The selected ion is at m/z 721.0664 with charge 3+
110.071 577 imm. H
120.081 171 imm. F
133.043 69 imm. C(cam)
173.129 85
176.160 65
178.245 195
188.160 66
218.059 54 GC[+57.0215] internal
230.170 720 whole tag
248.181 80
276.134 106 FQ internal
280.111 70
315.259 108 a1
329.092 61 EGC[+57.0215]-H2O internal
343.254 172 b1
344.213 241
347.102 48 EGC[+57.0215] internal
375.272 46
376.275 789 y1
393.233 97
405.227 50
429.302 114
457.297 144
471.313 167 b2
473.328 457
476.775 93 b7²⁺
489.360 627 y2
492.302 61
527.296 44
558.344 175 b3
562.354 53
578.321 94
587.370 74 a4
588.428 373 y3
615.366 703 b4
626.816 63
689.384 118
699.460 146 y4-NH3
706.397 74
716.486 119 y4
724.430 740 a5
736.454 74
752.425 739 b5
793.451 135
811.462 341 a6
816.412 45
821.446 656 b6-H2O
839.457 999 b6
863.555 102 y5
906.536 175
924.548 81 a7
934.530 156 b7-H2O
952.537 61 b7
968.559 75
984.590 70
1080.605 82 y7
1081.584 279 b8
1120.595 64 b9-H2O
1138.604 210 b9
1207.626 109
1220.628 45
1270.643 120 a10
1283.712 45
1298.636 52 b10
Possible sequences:
1. [+229.1629]-IQSGHSLEGC[+57.0215]FQVIK[+229.1629]: 99%
Modified residues: a TMT 6/10/11-plex tag on the N-terminus, carbamidomethylation on C10 and a TMT 6/10/11-plex tag on K15 | Error: +0.3 ppm | Backbone bonds with an ion: 14 of 14 | Source protein: Ubiquitin-like modifier-activating enzyme 6 (UBA6, A0AVT1) | Protein positions: 673-687 | Measured neutral mass: 2160.177 Da

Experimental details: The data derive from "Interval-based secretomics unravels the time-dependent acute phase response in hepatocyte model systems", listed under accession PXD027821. Species: Homo sapiens. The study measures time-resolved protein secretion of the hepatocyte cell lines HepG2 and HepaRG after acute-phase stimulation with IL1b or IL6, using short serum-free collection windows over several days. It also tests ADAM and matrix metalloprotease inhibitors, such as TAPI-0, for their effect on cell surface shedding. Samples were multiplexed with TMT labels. Conditions of this sample: material: secretome (cell culture supernatant). Cleavage enzyme: trypsin. Data acquired on Q Exactive.